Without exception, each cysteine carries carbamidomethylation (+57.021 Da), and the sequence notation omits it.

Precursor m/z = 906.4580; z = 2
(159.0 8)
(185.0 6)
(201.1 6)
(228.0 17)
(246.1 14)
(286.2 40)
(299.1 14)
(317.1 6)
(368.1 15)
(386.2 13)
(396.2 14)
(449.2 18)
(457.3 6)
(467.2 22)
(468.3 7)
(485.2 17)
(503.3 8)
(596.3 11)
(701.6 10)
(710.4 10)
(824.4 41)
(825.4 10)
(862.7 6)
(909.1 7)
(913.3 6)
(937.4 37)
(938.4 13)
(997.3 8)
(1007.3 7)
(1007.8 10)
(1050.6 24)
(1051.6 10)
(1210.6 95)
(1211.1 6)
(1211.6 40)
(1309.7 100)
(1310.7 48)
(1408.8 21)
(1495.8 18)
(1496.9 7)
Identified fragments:
ion	m/z
y2	286.2
y3	449.2
y4	596.3
y5	710.4
y6	824.4
y7	937.4
y8	1050.6
y9	1210.6
y10	1309.7
y11	1408.8
y12	1495.8
b3	246.1
b4	317.1
b6	503.3
b3-H2O	228.0
b4-H2O	299.1
b5-H2O	386.2
b6-H2O	485.2
y6 M+1	825.4
y7 M+1	938.4
y8 M+1	1051.6
y10 M+1	1310.7
y12 M+1	1496.9
Top hit: SGTASVVCLLNNFYPR(+14.02) (prob. 90%)
Precursor mass error: -1.2 ppm; Intensity explained: 76%; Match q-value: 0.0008; Observed mass: 1810.901 Da

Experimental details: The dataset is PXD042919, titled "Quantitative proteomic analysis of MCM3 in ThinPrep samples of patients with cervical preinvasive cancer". Organism(s): Homo sapiens. Sample conditions: material: cervical cytology cells (ThinPrep liquid-based sample); method: Orbitrap Fusion, DDA. enzyme=trypsin. Fragment m/z values are accurate only to about 0.5.